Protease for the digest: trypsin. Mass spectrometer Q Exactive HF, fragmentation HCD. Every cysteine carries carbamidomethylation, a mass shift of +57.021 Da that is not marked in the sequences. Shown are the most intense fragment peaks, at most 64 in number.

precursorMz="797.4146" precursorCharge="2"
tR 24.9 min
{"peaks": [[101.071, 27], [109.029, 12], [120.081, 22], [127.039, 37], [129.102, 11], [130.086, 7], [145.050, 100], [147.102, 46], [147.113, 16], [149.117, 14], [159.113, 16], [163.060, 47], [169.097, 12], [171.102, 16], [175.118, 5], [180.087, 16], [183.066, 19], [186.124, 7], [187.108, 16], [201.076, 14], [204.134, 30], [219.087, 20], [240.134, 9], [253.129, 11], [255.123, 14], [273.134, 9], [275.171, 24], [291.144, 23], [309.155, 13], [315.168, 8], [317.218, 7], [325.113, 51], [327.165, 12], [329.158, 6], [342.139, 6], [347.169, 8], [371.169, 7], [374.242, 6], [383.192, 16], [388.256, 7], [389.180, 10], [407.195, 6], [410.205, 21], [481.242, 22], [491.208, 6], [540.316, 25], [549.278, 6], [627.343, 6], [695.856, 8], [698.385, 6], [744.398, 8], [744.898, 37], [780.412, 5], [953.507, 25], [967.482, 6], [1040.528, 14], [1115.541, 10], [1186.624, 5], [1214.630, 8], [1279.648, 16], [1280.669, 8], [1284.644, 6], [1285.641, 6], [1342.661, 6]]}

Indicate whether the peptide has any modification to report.
No reportable modification.

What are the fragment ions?
mz,ion
744.898,y17-18^2
101.071,Imm-Q
540.316,y6
953.507,y11
275.171,y3
187.108,b2
147.113,y1
1279.648,y15
159.113,a2
1040.528,y12
327.165,int PAAS
169.097,b2-18
129.102,y1-18
240.134,int PAA
315.168,b3
695.856,y16-17^2
130.086,y1-17
967.482,b11
627.343,y7
698.385,y8

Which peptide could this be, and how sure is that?
1. SVQPAASPSAASPPAGAK, probability 0.98